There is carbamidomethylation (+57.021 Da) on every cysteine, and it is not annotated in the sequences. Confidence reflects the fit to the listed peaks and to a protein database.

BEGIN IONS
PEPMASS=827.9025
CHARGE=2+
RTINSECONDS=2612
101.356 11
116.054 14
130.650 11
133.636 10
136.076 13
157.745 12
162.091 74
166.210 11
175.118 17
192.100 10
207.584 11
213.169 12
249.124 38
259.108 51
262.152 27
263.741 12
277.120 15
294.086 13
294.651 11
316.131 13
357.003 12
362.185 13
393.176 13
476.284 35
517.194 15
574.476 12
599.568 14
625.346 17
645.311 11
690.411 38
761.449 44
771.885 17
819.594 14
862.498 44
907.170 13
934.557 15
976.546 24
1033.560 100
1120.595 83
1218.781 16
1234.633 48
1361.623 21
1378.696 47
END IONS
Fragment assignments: 175.118: y1 +R, 262.152: y2 +S, 476.284: y4 +TI, 690.411: y6 +TL, 761.449: y7 +A, 862.498: y8 +T, 976.546: y9 +N, 1033.560: y10 +G, 1120.595: y11 +S, 1234.633: y12 +N, 1378.696: y14 +GS, 277.120: b2 +[Acetyl]-FS, 259.108: b2-H2O, 316.131: b3-H2O, 517.194: b5-H2O, 162.091: a1, 249.124: a2
Best candidate: [Acetyl]-FSGSNSGNTATLTISR [very strong, 99%]
Modified residues: acetylation on the N-terminus
Calculated monoisotopic mass: 1653.7958 Da
Precursor error: -3.2 ppm
Backbone bonds with an ion: 11 of 15
Precursor neutral mass: 1653.790 Da
Order not fixed by the main ion series: F1-S2, G3-S4, T11-L12, T13-I14

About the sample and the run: Species of origin: Homo sapiens. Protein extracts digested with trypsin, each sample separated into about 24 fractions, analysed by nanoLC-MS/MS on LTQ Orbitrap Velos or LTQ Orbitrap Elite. Proteolytic enzyme: trypsin. Peptide fragmentation: HCD.